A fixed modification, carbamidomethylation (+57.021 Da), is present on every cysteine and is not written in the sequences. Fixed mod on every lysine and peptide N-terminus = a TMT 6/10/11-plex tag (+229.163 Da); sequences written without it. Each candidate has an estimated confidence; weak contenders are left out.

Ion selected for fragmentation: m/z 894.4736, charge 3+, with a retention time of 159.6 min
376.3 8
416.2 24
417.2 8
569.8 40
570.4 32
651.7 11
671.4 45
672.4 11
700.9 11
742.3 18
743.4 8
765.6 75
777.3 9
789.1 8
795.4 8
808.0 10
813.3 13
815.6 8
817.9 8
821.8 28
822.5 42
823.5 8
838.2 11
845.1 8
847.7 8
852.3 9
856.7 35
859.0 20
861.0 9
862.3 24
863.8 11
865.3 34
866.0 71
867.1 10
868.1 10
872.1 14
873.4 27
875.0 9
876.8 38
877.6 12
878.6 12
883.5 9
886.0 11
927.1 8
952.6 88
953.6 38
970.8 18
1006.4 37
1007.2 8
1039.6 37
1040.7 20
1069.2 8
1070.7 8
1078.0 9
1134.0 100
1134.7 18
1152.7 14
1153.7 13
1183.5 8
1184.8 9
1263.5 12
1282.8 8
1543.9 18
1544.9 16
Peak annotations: 671.4: y6, 742.3: y7, 952.6: y9, 1039.6: y10, 1152.7: y11, 1543.9: y14, 1134.0: y21 2+, 416.2: b2, 570.4: b4, 569.8: b9 2+, 700.9: b11 2+, 765.6: b12 2+, 865.3: b14 2+, 970.8: b16 2+, 1006.4: b17 2+, 1134.7: y11-H2O, 856.7: b14-H2O 2+, 417.2: b2 13C, 672.4: y6 13C, 743.4: y7 13C, 953.6: y9 13C, 1040.7: y10 13C, 1544.9: y14 13C
Plausible peptides:
1. ADGPRPSLDYVELSPLAPSSPQR (prob. 99%)
Mods: only the fixed ones; Calculated mass: 2680.4023 Da; Mass error: -1.3 ppm; Cleavages seen: 9 of 22; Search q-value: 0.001; Taxon: Mus musculus; Residues the ladder does not order: A1-D2, G3-P4, R5-D9, Y10-V11, P15-L16, P18-R23

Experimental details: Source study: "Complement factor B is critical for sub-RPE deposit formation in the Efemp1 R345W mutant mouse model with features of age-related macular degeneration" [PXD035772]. This sample is of Mus musculus origin. The digestion used trypsin. Mass spectrometer Orbitrap Fusion Lumos, fragmentation CID. Fragments were measured at unit resolution, so match them within 0.5 m/z.